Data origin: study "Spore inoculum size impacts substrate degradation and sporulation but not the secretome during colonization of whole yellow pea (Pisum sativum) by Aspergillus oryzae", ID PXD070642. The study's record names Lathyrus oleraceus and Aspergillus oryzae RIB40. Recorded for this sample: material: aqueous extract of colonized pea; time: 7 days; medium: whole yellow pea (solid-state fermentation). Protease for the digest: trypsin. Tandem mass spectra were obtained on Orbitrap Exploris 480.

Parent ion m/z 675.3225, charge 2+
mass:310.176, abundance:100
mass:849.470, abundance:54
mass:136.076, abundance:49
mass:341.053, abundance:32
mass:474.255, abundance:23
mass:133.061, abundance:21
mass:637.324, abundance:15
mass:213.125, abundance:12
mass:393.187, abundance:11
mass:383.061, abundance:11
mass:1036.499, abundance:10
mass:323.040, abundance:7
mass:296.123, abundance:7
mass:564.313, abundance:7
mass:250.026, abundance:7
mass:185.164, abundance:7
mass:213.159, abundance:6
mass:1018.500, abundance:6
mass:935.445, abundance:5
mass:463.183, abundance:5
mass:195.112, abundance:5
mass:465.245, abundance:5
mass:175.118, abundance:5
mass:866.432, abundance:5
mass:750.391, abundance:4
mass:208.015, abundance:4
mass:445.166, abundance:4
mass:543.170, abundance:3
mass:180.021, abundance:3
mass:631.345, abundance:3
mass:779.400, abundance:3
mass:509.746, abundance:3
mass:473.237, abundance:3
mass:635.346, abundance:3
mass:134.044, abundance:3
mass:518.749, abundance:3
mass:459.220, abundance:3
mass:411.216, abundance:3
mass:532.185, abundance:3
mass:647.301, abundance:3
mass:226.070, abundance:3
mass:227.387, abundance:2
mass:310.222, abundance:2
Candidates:
* VEVHVASGSSTYN - 0.99
Molecular formula: C57H88N16O22 | Matched intensity: 46% | Bond coverage: 7 of 12 | Protein: DNA, SC003 (AO090003000935, Q2UK66) | Protein positions: 243-255 | Species: Aspergillus oryzae | Neutral mass: 1348.630 Da | Termini: one end was not made by the enzyme | Residues whose order the peaks leave open: V1-H4, S7-G8, S10-T11
Peak labels:
b3-H2O 310.176
imm. Y 136.076
y1 133.061
b11-H2O 1036.499
y2 296.123
b5 564.313
b10-H2O 935.445
b4 465.245
b9 866.432
b8 779.400
b6 635.346
b11-H2O^2 518.749